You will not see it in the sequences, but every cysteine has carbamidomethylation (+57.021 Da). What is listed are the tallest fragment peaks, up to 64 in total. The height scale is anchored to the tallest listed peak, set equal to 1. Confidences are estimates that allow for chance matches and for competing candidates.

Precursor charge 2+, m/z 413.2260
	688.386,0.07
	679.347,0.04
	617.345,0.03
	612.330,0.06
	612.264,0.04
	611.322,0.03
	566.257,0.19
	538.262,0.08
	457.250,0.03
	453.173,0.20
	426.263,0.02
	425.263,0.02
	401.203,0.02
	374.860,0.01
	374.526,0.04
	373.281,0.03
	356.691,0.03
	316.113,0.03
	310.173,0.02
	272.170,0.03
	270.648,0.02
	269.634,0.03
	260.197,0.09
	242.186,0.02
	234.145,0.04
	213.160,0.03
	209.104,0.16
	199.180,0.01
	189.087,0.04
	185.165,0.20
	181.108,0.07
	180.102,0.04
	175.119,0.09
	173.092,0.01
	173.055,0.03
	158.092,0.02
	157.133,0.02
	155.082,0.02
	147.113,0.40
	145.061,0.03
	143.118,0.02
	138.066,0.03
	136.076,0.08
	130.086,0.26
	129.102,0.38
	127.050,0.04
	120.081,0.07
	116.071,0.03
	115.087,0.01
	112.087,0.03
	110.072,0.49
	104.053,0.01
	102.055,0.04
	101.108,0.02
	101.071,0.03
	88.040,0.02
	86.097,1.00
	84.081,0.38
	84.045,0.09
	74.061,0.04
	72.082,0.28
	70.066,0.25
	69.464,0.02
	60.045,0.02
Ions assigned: 147.113 = y1 +K | 260.197 = y2 +L | 373.281 = y3 +I | 617.345 = y5 +ED | 688.386 = y6 +A | 209.104 = b2 +HA | 453.173 = b4 +ED | 566.257 = b5 +I | 679.347 = b6 +L | 129.102 = y1-H2O | 130.086 = y1-NH3 | 242.186 = y2-H2O | 181.108 = a2 | 538.262 = a5 | 316.113 = int(AED) | 84.045 = Imm-E-H2O | 84.081 = Imm-K-NH3 | 86.097 = Imm-L/I | 88.040 = Imm-D | 101.108 = Imm-K | 102.055 = Imm-E | 110.072 = Imm-H
Potential peptides:
- HAEDILK - 0.98
Molecular formula: C36H60N10O12
Mass error: -2.1 ppm
Matched intensity: 68%
Cleavages seen: 5 of 6
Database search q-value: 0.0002
Measured neutral mass: 824.437 Da
Order taken from the database: E3-D4

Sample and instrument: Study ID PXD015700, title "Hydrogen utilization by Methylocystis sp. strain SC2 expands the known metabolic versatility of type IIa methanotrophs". Sample: Methylocystis hydrogenophila. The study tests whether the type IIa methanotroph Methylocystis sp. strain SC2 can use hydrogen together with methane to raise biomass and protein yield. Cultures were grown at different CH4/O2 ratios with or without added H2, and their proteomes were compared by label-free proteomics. Experimental condition: strain: SC2; material: cells. Digestion: trypsin. Data acquired on Q Exactive.